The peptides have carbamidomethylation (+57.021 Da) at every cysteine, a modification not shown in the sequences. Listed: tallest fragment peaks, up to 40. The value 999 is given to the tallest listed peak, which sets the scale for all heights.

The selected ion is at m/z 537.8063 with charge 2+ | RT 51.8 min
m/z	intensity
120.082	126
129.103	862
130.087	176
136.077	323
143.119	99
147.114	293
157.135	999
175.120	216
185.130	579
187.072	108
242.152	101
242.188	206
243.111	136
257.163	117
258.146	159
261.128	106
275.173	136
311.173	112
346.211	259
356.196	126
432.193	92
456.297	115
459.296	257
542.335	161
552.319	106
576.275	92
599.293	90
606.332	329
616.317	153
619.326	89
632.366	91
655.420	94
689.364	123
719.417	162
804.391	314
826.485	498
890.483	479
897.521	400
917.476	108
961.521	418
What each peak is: 147.114 y1 +K | 275.173 y2 +Q | 346.211 y3 +A | 459.296 y4 +L | 606.332 y5 +M[Oxidation] | 719.417 y6 +I | 890.483 y8 +GN | 961.521 y9 +A | 185.130 b2 +IA | 242.152 b3 +G | 356.196 b4 +N | 616.317 b6 +IM[Oxidation] | 129.103 y1-H2O | 130.087 y1-NH3 | 257.163 y2-H2O | 258.146 y2-NH3 | 542.335 y5-CH4SO | 655.420 y6-CH4SO | 826.485 y8-CH4SO | 897.521 y9-CH4SO | 552.319 b6-CH4SO | 599.293 b6-NH3 | 157.135 a2 | 243.111 AGN internal | 261.128 IM[Oxidation] internal | 432.193 GNIM[Oxidation] internal
Proposed sequence: IAGNIM[Oxidation]LAQK
Posterior probability: 99%
Next best: none
Modifications: oxidation on M6
Chemical formula: C46H83N13O14S
Calculated monoisotopic mass: 1073.5903 Da
Error: +7.2 ppm
Explained intensity: 77%
Bond coverage: 9 of 9
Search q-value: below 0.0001
Organism: Bombyx mori
Observed mass: 1073.598 Da

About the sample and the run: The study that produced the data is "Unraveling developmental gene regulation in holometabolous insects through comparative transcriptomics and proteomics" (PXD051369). Sample from Bombyx mori. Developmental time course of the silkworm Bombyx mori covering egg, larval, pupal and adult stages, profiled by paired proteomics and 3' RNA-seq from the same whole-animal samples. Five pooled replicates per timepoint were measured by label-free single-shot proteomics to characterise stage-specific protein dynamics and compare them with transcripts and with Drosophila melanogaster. Sample details: material: whole animal; time: egg, freshly laid (white); stage: egg. Protease: trypsin. The spectra come from Orbitrap Exploris 480, and fragmentation was by HCD.